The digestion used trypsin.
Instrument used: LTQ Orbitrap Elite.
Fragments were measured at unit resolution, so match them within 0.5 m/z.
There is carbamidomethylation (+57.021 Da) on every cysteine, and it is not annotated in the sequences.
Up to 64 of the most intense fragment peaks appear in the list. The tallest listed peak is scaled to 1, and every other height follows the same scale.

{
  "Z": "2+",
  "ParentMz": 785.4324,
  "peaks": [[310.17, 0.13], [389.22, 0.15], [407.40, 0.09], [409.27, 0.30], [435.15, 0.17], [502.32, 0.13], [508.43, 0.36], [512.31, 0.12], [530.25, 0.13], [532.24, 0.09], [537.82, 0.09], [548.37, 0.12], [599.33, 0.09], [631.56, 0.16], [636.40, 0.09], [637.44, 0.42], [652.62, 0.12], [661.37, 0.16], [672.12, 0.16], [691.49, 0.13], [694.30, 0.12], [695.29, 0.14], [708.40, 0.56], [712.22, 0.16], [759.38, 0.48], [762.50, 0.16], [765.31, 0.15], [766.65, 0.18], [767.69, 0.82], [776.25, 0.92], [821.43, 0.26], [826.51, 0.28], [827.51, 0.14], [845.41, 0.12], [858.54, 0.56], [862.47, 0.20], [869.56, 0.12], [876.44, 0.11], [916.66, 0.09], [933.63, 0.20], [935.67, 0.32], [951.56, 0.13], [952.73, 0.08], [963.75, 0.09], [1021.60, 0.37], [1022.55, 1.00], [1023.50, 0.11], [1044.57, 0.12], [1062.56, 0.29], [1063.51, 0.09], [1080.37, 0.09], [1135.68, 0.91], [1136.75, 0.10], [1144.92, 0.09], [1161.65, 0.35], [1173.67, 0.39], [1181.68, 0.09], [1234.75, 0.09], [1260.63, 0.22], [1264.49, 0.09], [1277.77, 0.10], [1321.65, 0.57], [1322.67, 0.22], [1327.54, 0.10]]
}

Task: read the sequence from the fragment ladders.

The neutral mass calculated from the precursor m/z 785.4324 and charge 2+ is 1568.850 Da.

y series from the C-terminal end, starting value H2O + H+ (19.018):
y2 310.17: +291.15 = a gap (could be C(+57.02) + M, or K/Q + Y, in either order)
y3 409.27: +99.10 = V
y4 508.43: +99.16 = V
y5 637.44: +129.01 = E
y6 708.40: +70.96 = A
y7 821.43: +113.03 = L/I
y8 935.67: +114.24 = N
y9 1022.55: +86.88 = S
y10 1135.68: +113.13 = L/I
y11 1234.75: +99.07 = V
Intact peptide (MH+) less the final y ion: 335.11 = an unassigned stretch

The b ladder begins at 1.007 (a proton) and is read from the N-terminus:
b ion 435.15: +434.14 = an unassigned stretch
b ion 548.37: +113.22 = L/I
b ion 862.47: +314.10 = a gap (could be K/Q + W, in either order)
b ion 933.63: +71.16 = A
b ion 1062.56: +128.93 = E
b ion 1161.65: +99.09 = V
b ion 1260.63: +98.98 = V
Step from the last b ion to MH+ less water: 291.22 = a gap (could be C(+57.02) + M, or K/Q + Y, in either order)

Combined: (335.11 Da)VLSNLAEVV(291.15 Da). These steps give only the mass of each gap. Read L as L or I.

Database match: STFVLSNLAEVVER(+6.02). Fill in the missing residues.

335.11 Da is STF, whose residues add up to 335.148.
291.15 Da is ER(+6.02), whose residues add up to 291.164.
Calculated mass 1568.851 Da; observed 1568.850 Da.

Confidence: 0.99
Labelled peaks: 310.17 (y2); 409.27 (y3); 435.15 (b4); 508.43 (y4); 530.25 (b5-H2O); 548.37 (b5); 637.44 (y5); 691.49 (y12²⁺ or y6-NH3); 708.40 (y6); 776.25 (precursor-H2O²⁺); 821.43 (y7); 845.41 (b8-NH3); 862.47 (b8); 933.63 (b9); 935.67 (y8); 1022.55 (y9); 1023.50 (y9 13C); 1044.57 (b10-H2O); 1062.56 (b10); 1063.51 (b10 13C); 1135.68 (y10); 1136.75 (y10 13C); 1161.65 (b11); 1234.75 (y11); 1260.63 (b12)